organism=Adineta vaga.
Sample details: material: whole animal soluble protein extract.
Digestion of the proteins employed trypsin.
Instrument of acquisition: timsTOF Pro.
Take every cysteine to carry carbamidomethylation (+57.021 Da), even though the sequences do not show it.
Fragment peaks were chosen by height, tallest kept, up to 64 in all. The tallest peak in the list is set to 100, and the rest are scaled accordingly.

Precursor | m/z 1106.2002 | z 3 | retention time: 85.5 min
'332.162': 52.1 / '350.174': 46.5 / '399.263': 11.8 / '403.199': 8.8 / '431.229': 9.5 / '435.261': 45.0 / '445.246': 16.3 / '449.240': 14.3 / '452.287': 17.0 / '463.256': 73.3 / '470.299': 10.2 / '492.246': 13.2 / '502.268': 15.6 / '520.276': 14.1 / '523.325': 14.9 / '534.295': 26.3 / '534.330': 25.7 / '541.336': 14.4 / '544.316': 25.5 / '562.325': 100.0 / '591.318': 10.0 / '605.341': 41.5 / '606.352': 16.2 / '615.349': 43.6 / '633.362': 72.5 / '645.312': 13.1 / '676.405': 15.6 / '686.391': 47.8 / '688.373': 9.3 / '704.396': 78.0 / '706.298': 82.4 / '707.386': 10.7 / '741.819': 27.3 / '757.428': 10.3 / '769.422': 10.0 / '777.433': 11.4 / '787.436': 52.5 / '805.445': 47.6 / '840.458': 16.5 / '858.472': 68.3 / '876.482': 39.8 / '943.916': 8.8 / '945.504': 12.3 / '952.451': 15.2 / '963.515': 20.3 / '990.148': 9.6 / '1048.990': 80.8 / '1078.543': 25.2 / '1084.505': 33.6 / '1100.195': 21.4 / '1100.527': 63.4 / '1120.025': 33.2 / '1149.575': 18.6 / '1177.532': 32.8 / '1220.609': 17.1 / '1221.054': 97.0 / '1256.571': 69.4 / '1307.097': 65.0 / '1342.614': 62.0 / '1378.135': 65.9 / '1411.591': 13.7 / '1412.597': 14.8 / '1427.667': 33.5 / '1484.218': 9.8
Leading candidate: YSVIVAATASDAAPLQYLAPYSGCAMGEHFR 0.98
Mods: only the fixed ones; Monoisotopic mass: 3315.5693 Da; Precursor error: +2.9 ppm; Explained intensity: 86%; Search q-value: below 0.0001; Neutral mass: 3315.579 Da; Stretches of unproven order: Y1-V3, P14-L15, Q16-L18, P20-M26, G27-R31
Matched peaks: [(332.16, "b3-18"), (350.17, "b3"), (399.26, "internal-SVIV"), (435.26, "a4"), (445.25, "b4-18"), (463.26, "b4"), (502.27, "internal-PLQY"), (534.33, "a5"), (544.32, "b5-18"), (562.33, "b5"), (615.35, "b6-18"), (633.36, "b6"), (645.31, "y5"), (676.41, "a7"), (686.39, "b7-18"), (704.40, "b7"), (706.30, "y12(2+)"), (741.82, "y13(2+)"), (787.44, "b8-18"), (805.45, "b8"), (858.47, "b9-18"), (876.48, "b9"), (943.92, "y16(2+)"), (945.50, "b10-18"), (963.52, "b10"), (1048.99, "y18(2+)"), (1078.54, "b11"), (1084.51, "y19(2+)"), (1100.20, "parent-18(3+)"), (1100.53, "parent-17(3+)"), (1120.03, "y20(2+)"), (1149.58, "b12"), (1177.53, "y21(2+)"), (1220.61, "b13"), (1221.05, "y22(2+)"), (1256.57, "y23(2+)"), (1307.10, "y24(2+)"), (1342.61, "y25(2+)"), (1378.14, "y26(2+)"), (1411.59, "y12"), (1412.60, "y12 iso1"), (1427.67, "y27(2+)"), (1484.22, "y28(2+)")]